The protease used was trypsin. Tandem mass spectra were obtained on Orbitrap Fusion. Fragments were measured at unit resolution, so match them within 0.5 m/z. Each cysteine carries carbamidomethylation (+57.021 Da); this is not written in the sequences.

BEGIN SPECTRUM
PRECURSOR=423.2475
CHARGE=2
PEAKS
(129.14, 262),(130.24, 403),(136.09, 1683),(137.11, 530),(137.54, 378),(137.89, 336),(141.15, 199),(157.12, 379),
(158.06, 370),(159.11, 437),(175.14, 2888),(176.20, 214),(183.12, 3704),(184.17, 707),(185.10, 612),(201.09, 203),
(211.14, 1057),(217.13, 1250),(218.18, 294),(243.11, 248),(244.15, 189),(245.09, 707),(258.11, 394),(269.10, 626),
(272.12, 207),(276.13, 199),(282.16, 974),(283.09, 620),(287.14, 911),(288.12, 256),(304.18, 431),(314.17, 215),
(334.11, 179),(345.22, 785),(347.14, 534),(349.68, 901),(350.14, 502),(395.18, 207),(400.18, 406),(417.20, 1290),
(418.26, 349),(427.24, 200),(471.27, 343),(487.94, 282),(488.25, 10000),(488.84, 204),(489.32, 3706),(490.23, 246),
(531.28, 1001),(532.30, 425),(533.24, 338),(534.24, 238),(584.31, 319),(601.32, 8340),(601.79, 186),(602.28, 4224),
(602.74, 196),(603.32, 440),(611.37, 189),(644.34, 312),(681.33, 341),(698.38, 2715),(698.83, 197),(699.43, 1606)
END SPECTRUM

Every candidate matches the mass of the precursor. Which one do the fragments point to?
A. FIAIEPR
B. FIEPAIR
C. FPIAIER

C, i.e. FPIAIER. Count the b and y ions that match: 5 for A, 4 for B and 8 for C.

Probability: 0.99
Assigned peaks:
ion	m/z
y1-H2O+	157.12
y1+	175.14
a2+	217.13
b2+	245.09
y2-NH3+	287.14
y2+	304.18
y6++	349.68
y3-NH3+	400.18
y3+	417.20
y3+ M+1	418.26
y4-NH3+	471.27
y4+	488.25
y5-NH3+	584.31
y5+	601.32
y6-NH3+	681.33
y6+	698.38